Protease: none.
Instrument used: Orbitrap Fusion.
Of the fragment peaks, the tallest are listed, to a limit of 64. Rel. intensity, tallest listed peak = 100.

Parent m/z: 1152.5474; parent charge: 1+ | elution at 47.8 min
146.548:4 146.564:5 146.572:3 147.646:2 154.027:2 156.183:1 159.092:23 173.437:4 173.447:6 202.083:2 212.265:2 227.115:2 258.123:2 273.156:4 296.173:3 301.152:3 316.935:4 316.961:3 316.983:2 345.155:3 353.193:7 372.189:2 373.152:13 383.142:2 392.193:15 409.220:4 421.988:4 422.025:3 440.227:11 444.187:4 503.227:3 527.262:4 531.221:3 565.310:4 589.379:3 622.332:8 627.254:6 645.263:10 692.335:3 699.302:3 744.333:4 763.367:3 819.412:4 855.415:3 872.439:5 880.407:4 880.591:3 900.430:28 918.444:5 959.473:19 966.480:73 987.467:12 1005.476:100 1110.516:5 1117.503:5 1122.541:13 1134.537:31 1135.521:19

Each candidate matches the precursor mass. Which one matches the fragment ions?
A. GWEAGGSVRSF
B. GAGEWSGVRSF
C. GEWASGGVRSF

Chosen: C (GEWASGGVRSF). Matching the b and y ions to the spectrum gives 7 for A, 6 for B and 11 for C.

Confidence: 0.99
Peak annotations: 409.220 y3, 565.310 y5, 622.332 y6, 966.480 y9, 373.152 b3, 444.187 b4, 531.221 b5, 645.263 b7, 744.333 b8, 900.430 b9, 987.467 b10, 692.335 y7-NH3, 627.254 b7-H2O, 345.155 a3, 503.227 a5, 872.439 a9, 959.473 a10, 1134.537 prec-H2O, 1135.521 prec-NH3, 202.083 int. SGG, 258.123 int. WA, 301.152 int. SGGV, 159.092 Imm-W